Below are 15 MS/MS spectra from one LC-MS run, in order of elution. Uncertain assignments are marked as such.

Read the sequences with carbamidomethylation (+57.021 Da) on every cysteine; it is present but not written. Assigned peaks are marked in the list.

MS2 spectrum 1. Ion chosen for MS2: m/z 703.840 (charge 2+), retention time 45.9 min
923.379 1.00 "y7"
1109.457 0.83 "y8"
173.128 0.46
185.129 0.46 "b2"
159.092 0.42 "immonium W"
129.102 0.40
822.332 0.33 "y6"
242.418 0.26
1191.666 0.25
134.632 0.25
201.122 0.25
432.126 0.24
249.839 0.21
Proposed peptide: IAIWTTE[Methyl]CENR
Posterior probability: 20%
Competing matches: IAIWTTECE[Methyl]NR (20%)
Localization is not certain.
Neutral mass: 1405.665 Da

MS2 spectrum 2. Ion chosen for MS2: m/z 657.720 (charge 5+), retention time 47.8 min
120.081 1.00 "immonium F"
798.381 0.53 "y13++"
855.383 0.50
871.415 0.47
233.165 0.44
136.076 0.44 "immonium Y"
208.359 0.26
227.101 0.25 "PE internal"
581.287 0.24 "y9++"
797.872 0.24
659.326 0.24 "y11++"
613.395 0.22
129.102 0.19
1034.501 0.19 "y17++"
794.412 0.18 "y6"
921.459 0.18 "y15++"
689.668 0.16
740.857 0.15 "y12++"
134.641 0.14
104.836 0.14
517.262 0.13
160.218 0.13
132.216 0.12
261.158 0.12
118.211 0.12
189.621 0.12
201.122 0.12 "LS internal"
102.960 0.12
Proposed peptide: ATDKDITGTLSNPEVFN[Deamidated]YGVETHEAYKQR
Posterior probability: 45%
Competing matches: ATDKDITGTLSN[Deamidated]PEVFNYGVETHEAYKQR (15%); ATDKDITGTLSNPEVFNYGVETHEAYKQR with an M+1 precursor (10%)
Neutral mass: 3283.564 Da

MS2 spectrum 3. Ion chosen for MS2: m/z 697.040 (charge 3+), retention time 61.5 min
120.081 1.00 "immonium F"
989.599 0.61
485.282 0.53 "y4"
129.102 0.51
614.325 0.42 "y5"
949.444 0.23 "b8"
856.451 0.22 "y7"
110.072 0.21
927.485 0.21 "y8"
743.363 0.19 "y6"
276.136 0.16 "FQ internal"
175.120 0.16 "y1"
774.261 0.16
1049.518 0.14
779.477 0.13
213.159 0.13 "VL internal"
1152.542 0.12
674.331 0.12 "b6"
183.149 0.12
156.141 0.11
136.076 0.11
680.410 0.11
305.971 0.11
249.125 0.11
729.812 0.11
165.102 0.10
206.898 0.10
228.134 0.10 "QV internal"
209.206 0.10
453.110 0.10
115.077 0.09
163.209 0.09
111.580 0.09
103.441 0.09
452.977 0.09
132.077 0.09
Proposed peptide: AARDM[Oxidation]LFQVLALEEPNVR with an M+1 precursor
Posterior probability: 90%
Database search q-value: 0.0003
Neutral mass: 2088.098 Da (M+1 peak)

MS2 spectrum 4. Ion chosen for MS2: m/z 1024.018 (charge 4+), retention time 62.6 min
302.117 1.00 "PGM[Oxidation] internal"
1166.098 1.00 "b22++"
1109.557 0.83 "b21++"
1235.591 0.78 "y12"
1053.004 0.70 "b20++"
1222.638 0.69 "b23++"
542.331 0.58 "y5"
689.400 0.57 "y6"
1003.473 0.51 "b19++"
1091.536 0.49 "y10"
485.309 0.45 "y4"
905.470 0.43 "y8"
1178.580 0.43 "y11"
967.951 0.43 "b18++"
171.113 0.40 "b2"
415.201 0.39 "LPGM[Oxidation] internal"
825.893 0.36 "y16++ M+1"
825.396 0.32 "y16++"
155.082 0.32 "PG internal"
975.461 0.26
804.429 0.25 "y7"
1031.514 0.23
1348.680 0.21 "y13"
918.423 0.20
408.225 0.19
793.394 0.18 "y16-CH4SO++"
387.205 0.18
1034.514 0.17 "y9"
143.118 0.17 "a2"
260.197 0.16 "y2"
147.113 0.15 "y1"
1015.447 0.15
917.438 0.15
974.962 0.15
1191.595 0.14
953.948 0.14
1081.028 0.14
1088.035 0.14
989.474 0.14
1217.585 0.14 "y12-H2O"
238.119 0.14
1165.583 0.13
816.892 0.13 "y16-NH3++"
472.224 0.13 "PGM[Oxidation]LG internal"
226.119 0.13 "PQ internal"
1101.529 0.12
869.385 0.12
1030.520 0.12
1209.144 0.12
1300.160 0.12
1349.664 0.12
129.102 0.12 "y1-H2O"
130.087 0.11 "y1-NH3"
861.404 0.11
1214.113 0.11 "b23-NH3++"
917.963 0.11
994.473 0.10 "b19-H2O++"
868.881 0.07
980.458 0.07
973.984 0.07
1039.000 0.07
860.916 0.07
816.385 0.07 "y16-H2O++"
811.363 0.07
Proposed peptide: VAVN[Deamidated]GVQLHYQQTGEGDHAVLLLPGM[Oxidation]LGSGETDFGPQLK
Posterior probability: 70%
Competing matches: VAVN[Deamidated]GVQLHYQQTGEGDHAVLLLP[Oxidation]GMLGSGETDFGPQLK (5%)
Localization is not certain.
Neutral mass: 4092.043 Da

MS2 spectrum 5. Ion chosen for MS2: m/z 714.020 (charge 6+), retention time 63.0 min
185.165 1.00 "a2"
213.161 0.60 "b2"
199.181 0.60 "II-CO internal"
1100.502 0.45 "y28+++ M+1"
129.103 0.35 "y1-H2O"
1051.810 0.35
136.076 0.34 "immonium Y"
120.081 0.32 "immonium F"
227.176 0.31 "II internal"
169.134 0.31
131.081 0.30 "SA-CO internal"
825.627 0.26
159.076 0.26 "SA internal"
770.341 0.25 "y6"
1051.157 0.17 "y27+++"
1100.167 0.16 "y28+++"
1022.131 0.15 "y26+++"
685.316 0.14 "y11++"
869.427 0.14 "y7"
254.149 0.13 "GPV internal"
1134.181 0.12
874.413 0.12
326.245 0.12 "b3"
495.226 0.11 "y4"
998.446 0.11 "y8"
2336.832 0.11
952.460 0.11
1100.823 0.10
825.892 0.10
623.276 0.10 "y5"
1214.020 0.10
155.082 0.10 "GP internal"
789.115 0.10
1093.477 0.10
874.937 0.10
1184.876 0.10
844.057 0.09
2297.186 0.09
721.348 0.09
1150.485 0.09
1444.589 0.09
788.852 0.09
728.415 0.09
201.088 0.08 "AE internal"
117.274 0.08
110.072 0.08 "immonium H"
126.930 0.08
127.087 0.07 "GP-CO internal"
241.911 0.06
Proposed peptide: VIIISAEGPVFSSGHDLKELTEEQGRDYHAEVFQTCSK with an M+2 precursor
Posterior probability: 55%
Competing matches: VIIISAEGPVFSSGHDLKELTEEQ[Deamidated]GRDYHAEVFQTCSK with an M+1 precursor (35%)
A deamidated peptide is hard to tell from a heavier isotope of the unmodified one.
Neutral mass: 4278.076 Da (M+2 peak)

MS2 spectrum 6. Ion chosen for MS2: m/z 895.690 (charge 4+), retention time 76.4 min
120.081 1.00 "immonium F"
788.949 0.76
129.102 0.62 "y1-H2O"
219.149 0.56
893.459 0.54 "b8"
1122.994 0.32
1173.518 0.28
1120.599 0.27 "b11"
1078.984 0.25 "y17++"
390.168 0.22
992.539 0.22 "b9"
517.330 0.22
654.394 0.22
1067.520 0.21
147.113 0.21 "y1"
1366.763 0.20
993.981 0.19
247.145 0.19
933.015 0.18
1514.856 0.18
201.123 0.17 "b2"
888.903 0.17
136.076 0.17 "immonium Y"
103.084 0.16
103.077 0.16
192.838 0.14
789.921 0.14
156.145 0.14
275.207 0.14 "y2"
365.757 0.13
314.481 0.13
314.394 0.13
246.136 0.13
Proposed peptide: SILHDVVEVAGLTSFSFGEDDDCRYVMIFKK with an M+2 precursor
Posterior probability: 60%
Neutral mass: 3578.731 Da (M+2 peak)

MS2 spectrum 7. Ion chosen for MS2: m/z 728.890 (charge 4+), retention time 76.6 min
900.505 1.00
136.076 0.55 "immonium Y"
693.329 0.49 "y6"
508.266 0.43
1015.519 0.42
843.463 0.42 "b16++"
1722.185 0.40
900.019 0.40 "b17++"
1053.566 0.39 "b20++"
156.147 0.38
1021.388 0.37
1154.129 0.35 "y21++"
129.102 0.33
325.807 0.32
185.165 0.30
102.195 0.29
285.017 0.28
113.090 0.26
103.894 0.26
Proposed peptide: MTGMALRVVRTDGILALYSGLSASLCR with an M+1 precursor
Posterior probability: 60%
Neutral mass: 2911.531 Da (M+1 peak)

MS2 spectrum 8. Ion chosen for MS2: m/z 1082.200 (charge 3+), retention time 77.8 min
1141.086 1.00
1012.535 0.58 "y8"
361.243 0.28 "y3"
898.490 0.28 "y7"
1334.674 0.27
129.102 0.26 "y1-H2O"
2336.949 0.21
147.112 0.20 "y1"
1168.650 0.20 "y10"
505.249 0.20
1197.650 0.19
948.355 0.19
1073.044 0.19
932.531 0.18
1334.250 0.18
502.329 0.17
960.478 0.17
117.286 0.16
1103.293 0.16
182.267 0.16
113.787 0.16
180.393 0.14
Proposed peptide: EATELWGKAEM[Oxidation]IIEQNTDGVNFYNILTK with an M+1 precursor
Posterior probability: 40%
Competing matches: EATELWGKAEM[Oxidation]IIEQN[Deamidated]TDGVNFYNILTK (10%); EATELW[Oxidation]GKAEMIIEQNTDGVNFYNILTK with an M+1 precursor (5%)
Neutral mass: 3243.578 Da (M+1 peak)

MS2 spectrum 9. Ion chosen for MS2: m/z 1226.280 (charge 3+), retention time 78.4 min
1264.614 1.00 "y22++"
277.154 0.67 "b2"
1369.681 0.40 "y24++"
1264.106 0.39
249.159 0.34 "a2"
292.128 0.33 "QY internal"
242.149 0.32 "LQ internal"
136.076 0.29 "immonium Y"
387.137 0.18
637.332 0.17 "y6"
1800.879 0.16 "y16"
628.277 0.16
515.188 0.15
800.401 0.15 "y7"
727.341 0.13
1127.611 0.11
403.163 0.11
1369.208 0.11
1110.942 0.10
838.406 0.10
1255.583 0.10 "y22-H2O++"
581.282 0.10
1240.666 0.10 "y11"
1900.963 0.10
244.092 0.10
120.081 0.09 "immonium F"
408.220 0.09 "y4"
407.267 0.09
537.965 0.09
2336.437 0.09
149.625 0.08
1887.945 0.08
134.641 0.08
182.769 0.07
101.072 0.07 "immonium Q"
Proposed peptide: YLLQYQEPIPCEQ[Deamidated]LVTALCDIKQAYTQFGGK with an M+1 precursor
Posterior probability: 75%
Competing matches: YLLQYQEPIPCEQLVTALCDIKQAYTQFGGK with an M+2 precursor (10%)
A deamidated peptide is hard to tell from a heavier isotope of the unmodified one.
Neutral mass: 3675.818 Da (M+1 peak)

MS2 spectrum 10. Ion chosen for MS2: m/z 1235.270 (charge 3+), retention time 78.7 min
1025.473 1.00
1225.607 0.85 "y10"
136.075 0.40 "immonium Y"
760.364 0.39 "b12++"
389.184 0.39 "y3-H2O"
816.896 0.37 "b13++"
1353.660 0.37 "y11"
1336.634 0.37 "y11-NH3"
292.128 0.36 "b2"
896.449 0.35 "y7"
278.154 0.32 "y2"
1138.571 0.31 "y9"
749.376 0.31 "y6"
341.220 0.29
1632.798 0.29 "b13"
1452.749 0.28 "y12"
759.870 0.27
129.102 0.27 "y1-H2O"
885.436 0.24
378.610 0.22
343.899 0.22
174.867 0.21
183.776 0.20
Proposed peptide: YQEQLLDRTEN[Deamidated]QISSLEAMVQSIEFTQIEMK with an M+1 precursor
Posterior probability: 55%
Competing matches: YQEQ[Deamidated]LLDRTENQISSLEAMVQSIEFTQIEMK with an M+1 precursor (15%); YQEQLLDRTENQ[Deamidated]ISSLEAMVQSIEFTQIEMK with an M+1 precursor (10%)
Neutral mass: 3702.788 Da (M+1 peak)

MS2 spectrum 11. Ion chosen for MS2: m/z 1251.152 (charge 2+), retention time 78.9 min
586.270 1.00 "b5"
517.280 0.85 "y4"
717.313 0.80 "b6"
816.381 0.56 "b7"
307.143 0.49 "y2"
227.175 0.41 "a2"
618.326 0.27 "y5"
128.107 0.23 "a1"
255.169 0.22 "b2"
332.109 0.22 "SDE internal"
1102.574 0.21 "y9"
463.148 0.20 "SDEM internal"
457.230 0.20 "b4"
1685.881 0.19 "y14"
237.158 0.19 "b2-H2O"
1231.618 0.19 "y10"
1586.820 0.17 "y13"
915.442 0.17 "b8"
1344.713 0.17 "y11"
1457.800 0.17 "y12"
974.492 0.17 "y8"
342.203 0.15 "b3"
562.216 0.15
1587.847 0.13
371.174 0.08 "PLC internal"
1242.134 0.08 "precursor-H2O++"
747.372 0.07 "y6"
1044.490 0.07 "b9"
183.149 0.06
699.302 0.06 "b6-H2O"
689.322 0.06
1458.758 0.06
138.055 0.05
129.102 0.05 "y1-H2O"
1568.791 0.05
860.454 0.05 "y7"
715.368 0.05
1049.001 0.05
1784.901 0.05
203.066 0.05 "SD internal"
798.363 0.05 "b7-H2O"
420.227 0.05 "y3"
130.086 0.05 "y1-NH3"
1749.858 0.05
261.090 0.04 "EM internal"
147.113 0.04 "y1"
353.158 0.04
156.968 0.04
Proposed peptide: [Acetyl]-LVSDEMVVELIEKNLETPLCK
Posterior probability: 90%
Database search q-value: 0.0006
Neutral mass: 2500.289 Da

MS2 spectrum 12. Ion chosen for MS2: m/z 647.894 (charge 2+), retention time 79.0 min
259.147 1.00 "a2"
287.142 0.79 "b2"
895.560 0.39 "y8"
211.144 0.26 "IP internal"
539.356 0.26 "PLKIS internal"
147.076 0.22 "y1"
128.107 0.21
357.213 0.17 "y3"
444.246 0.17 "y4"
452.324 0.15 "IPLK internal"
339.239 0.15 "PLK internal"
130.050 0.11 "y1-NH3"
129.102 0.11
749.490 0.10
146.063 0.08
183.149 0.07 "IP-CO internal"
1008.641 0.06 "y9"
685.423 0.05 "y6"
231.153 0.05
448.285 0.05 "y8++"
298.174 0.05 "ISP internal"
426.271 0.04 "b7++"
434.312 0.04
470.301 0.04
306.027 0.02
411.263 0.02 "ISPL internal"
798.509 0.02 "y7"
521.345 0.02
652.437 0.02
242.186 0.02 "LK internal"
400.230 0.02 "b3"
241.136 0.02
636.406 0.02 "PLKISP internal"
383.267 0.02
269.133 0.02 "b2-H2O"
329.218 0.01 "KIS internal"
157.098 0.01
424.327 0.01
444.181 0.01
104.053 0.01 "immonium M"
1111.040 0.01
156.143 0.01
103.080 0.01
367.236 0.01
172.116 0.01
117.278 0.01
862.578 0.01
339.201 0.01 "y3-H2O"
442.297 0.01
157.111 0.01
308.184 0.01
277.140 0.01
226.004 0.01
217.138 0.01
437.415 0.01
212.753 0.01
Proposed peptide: [Delta:H(2)C(2)]-IM[Oxidation]IPLKISPLQ
Posterior probability: 90%
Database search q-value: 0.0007
Neutral mass: 1293.773 Da

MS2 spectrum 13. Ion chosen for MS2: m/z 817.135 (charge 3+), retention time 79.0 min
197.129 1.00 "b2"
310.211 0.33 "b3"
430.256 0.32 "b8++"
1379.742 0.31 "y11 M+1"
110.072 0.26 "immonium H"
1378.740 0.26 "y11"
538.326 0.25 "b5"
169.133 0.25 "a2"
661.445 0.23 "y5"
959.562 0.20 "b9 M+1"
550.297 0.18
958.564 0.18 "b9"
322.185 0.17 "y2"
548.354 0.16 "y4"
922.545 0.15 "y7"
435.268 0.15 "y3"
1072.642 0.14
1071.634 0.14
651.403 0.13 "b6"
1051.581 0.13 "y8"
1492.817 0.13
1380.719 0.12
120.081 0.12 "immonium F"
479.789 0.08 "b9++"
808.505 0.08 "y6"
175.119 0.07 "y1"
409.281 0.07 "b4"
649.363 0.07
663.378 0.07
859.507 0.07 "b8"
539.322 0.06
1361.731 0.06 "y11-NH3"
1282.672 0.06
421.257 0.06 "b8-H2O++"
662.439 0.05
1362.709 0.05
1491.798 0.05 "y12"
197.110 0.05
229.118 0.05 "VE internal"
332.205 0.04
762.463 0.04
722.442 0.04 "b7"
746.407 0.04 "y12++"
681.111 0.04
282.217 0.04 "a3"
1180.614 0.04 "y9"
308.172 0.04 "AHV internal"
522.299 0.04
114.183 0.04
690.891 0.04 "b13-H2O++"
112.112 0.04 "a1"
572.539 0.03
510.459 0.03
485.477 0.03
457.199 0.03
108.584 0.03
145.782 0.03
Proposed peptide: [Delta:H(2)C(2)]-IGIVELAHVLPTEENFLLLFR
Posterior probability: 90%
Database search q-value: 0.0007
Neutral mass: 2448.383 Da

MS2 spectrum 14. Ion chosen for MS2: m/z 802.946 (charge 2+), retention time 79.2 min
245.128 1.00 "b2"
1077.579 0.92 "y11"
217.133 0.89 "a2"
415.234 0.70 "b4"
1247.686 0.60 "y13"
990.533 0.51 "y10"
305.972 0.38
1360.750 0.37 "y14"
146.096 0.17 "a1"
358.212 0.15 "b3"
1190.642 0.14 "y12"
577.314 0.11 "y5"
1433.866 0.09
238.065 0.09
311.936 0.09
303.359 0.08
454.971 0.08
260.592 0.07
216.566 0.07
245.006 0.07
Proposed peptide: [Delta:H(2)C(2)]-FALGLSGGSLVSMLAR
Posterior probability: 40%
Neutral mass: 1603.877 Da

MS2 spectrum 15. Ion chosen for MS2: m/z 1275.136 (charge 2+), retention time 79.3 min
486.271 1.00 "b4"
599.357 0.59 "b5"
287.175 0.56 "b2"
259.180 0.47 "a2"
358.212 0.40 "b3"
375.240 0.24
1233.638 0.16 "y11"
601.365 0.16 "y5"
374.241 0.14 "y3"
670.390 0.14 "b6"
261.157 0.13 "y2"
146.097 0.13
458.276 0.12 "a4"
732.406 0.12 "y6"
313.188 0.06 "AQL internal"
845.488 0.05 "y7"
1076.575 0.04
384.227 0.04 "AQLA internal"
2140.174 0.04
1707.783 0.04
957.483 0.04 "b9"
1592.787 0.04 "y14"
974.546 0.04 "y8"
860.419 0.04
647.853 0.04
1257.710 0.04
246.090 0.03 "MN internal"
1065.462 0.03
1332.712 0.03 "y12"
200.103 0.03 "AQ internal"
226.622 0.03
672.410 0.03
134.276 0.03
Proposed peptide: [Delta:H(2)C(2)]-LFAQLAGDDMEVSATELMNILNK
Posterior probability: 90%
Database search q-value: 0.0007
Neutral mass: 2548.257 Da

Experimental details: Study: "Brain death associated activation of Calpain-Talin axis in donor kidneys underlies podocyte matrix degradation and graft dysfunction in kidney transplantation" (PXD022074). The analysed material came from Homo sapiens. Biopsies homogenised in RIPA with inhibitors; pools of five per outcome separated by SDS-PAGE, lanes cut into horizontal slices, in-gel reduction, alkylation and trypsin digestion; nano-UHPLC-MS/MS on Q Exactive HF, label-free. Conditions of this sample: run type: fraction series; material: kidney cortex biopsy, pooled; fraction: gel slice 18. Digestion was done with trypsin. Spectra were acquired on Q Exactive HF.